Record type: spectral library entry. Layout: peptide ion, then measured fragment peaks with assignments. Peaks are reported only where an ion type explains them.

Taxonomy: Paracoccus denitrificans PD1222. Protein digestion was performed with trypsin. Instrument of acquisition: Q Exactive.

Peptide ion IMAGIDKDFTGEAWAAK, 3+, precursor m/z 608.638
129.103	28	y1-H2O
130.087	8	y1-NH3
143.118	6	internal-GI-CO
147.113	16	y1
159.092	25	imm. W
171.113	2	internal-GI
175.090	5	internal-MA-CO
200.140	3	y2-H2O
203.085	5	internal-MA
217.137	100	a2
218.153	18	y2
229.118	3	internal-ID
242.150	4	internal-AGI
244.130	15	internal-DK
245.132	30	b2
260.106	6	internal-MAG
286.140	2	internal-GID
289.187	20	y3
316.169	3	b3
329.161	3	internal-AWA
345.196	4	a4
357.177	9	internal-AGID
359.155	5	internal-DKD
373.192	2	b4
475.268	12	y4
506.228	3	internal-DKDF
546.305	10	y5
612.307	6	y11²⁺
669.821	6	y12²⁺
675.345	3	y6
732.367	17	y7
754.873	7	y14²⁺
781.381	3	y15-H2O²⁺
790.392	27	y15²⁺
833.416	13	y8
855.912	10	y16²⁺
980.483	12	y9
1095.512	23	y10
1223.603	5	y11
1338.637	7	y12
How sure: 99%

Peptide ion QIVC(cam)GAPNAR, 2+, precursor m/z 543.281
84.045	12	imm. Q-NH3
86.097	21	imm. L/I
101.071	12	a1
129.066	21	internal-GA
133.043	26	imm. C(cam)
169.097	3	internal-AP
175.119	16	y1
214.155	100	a2
218.060	7	internal-C(cam)G
224.140	34	b2-H2O
225.123	5	b2-NH3
242.150	32	b2
246.156	11	y2
260.107	7	internal-VC(cam)
289.097	13	internal-C(cam)GA
317.128	6	internal-VC(cam)G
323.208	9	b3-H2O
324.191	12	b3-NH3
341.219	6	b3
373.176	11	y7²⁺
440.225	14	y4-NH3
457.252	50	y4
528.289	13	y5
534.276	37	parent-H2O²⁺
585.311	66	y6
745.341	82	y7
844.410	89	y8
How sure: 99%

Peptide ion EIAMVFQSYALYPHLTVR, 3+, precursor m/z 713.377
175.119	28	y1
215.139	71	a2
225.124	9	b2-H2O
243.134	22	b2
296.161	29	b3-H2O
302.154	11	internal-AMV
314.171	36	b3
375.235	9	y3
427.201	17	b4-H2O
445.214	10	b4
660.359	9	y11²⁺
722.431	100	y6
885.494	45	y7
998.578	26	y8
1069.621	31	y9
1232.686	16	y10
1319.709	28	y11
How sure: 99%